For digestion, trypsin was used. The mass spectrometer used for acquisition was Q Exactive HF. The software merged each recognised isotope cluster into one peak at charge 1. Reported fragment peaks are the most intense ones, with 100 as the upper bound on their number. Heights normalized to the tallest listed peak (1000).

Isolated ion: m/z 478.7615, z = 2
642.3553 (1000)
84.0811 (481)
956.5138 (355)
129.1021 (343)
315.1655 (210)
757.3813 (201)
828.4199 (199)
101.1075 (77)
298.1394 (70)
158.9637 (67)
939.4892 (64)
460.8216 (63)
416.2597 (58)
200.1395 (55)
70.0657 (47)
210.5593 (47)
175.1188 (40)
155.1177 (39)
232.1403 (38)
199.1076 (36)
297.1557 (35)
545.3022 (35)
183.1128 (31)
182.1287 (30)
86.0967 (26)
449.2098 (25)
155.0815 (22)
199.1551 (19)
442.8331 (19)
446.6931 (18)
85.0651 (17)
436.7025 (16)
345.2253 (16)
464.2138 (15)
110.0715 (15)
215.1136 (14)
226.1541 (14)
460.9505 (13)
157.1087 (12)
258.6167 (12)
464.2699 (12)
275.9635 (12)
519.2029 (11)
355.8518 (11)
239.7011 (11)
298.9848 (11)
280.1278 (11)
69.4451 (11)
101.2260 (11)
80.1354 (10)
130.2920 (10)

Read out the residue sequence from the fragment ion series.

Neutral precursor mass: 955.508 Da, from m/z 478.7615 at charge 2+.

y ions in order from the C-terminus, measured from water plus a proton (19.018):
y1 175.1188: +156.1010 = R
y2 232.1403: +57.0215 = G
y3 345.2253: +113.0850 = L/I
y4 416.2597: +71.0344 = A
y5 545.3022: +129.0425 = E
y6 642.3553: +97.0531 = P
y7 757.3813: +115.0260 = D
y8 828.4199: +71.0386 = A
MH+ exceeds the last y ion by 128.10, corresponding to K

b-ion ladder, read starting at the N-terminus, from a single proton (1.007):
b2 200.1395: +199.1322 = tentatively A + K, order unknown
b3 315.1655: +115.0260 = D

This spectrum was matched to KADPEAIGR, which has a computed mass of 955.509 Da. Note that the steps do not separate L from I.

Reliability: secure
Fragment matches: 642.3553: y6; 84.0811: imm K-NH3; 956.5138: precursor; 315.1655: b3; 757.3813: y7; 828.4199: y8; 101.1075: a1; 298.1394: b3-NH3; 416.2597: y4; 200.1395: b2; 70.0657: imm P; 175.1188: y1; 232.1403: y2; 297.1557: b3-H2O; 545.3022: y5; 183.1128: b2-NH3; 182.1287: b2-H2O; 86.0967: imm L/I; 345.2253: y3; 215.1136: y2-NH3; 157.1087: y1-H2O